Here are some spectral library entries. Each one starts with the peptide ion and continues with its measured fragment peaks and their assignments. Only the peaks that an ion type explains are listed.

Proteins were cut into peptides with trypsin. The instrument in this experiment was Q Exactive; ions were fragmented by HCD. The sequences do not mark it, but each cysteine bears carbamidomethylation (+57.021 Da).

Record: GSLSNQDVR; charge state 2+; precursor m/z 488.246
(117.066,59) "a2"
(127.051,27) "b2-H2O"
(145.061,70) "b2"
(173.129,114) "internal-SL-CO"
(175.119,152) "y1"
(201.124,73) "internal-SL"
(202.084,23) "internal-SN"
(240.135,164) "b3-H2O"
(258.146,46) "b3"
(274.188,469) "y2"
(327.168,13) "b4-H2O"
(345.178,30) "b4"
(389.214,88) "y3"
(407.216,11) "y7-H2O^2+"
(445.171,22) "internal-SNQD"
(500.249,31) "y4-NH3"
(517.274,125) "y4"
(614.289,38) "y5-NH3"
(631.317,347) "y5"
(700.339,47) "y6-H2O"
(701.323,69) "y6-NH3"
(718.349,1000) "y6"
(831.433,131) "y7"
Estimated confidence: 99%

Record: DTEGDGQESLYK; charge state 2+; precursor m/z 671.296
(101.071,137) "imm Q"
(102.056,390) "imm E"
(129.103,175) "y1-H2O"
(130.087,146) "y1-NH3"
(136.076,226) "imm Y"
(147.113,446) "y1"
(159.077,42) "internal-EG-CO"
(187.071,68) "internal-EG"
(189.087,710) "a2"
(199.071,612) "b2-H2O"
(201.124,85) "internal-SL"
(203.102,162) "internal-TE-CO"
(213.088,88) "internal-TE-H2O"
(217.082,429) "b2"
(231.098,72) "internal-TE"
(258.111,39) "internal-QE"
(310.177,385) "y2"
(328.114,371) "b3-H2O"
(345.142,39) "internal-QES"
(423.262,86) "y3"
(510.294,255) "y4"
(639.335,227) "y5"
(767.397,88) "y6"
(824.414,432) "y7"
(939.443,265) "y8"
(978.456,43) "y9-H2O"
(979.447,37) "y9-NH3"
(996.463,1000) "y9"
(1125.508,395) "y10"
Estimated confidence: 99%

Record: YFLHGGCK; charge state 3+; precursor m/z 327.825
(110.072,192) "imm H"
(120.081,380) "imm F"
(129.103,181) "y1-H2O"
(130.087,133) "y1-NH3"
(133.044,24) "imm C(cam)"
(136.076,1000) "imm Y"
(147.113,205) "y1"
(251.151,22) "internal-LH"
(275.081,13) "internal-GGC"
(279.626,192) "y5^2+"
(283.145,70) "a2"
(336.169,45) "y6^2+"
(364.166,11) "y3"
(398.219,12) "internal-FLH"
(409.702,24) "y7^2+"
(421.187,114) "y4"
(558.246,105) "y5"
Estimated confidence: 99%

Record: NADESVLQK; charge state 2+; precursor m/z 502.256
(101.071,132) "imm Q"
(102.055,119) "imm E"
(129.103,458) "y1-H2O"
(130.087,221) "y1-NH3"
(147.113,747) "y1"
(158.093,702) "a2"
(169.061,80) "b2-NH3"
(186.088,261) "b2"
(244.167,83) "y4^2+"
(257.163,72) "y2-H2O"
(258.145,1000) "y2-NH3"
(275.172,147) "y2"
(284.089,29) "b3-NH3"
(301.116,57) "b3"
(314.099,30) "internal-DES-H2O"
(332.111,33) "internal-DES"
(341.218,198) "internal-VLQ"
(388.257,198) "y3"
(431.180,33) "internal-DESV"
(487.326,76) "y4"
(574.357,199) "y5"
(685.395,74) "y6-H2O"
(703.400,221) "y6"
(818.426,486) "y7"
(889.461,116) "y8"
Estimated confidence: 99%

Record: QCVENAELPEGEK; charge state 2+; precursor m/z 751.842
(101.071,76) "a1"
(102.055,18) "imm E"
(129.102,57) "y1-H2O"
(130.086,48) "y1-NH3"
(133.043,19) "imm C(cam)"
(147.113,140) "y1"
(186.086,18) "internal-NA"
(227.102,23) "internal-PE"
(229.118,67) "internal-VE"
(258.144,18) "y2-H2O"
(261.100,43) "a2"
(271.087,81) "b2-H2O"
(272.070,434) "b2-NH3"
(276.152,17) "y2"
(284.122,53) "internal-PEG"
(289.097,260) "b2"
(315.128,46) "internal-ENA"
(333.177,256) "y3"
(370.152,48) "b3-H2O"
(371.139,256) "b3-NH3"
(388.163,87) "b3"
(413.166,105) "internal-PEGE"
(428.212,16) "y8-NH3^2+"
(462.215,17) "y4"
(499.195,51) "b4-H2O"
(500.185,82) "b4-NH3"
(517.206,22) "b4"
(541.266,78) "y5-H2O"
(559.273,1000) "y5"
(613.236,43) "b5-H2O"
(614.221,25) "b5-NH3"
(672.357,271) "y6"
(684.273,21) "b6-H2O"
(685.261,198) "b6-NH3"
(742.836,968) "p-H2O^2+"
(783.387,34) "y7-H2O"
(801.398,208) "y7"
(813.322,104) "b7-H2O"
(814.304,53) "b7-NH3"
(872.438,210) "y8"
(926.407,154) "b8-H2O"
(927.390,55) "b8-NH3"
(986.480,289) "y9"
(1115.523,357) "y10"
(1152.492,22) "b10-H2O"
(1214.591,235) "y11"
Estimated confidence: 99%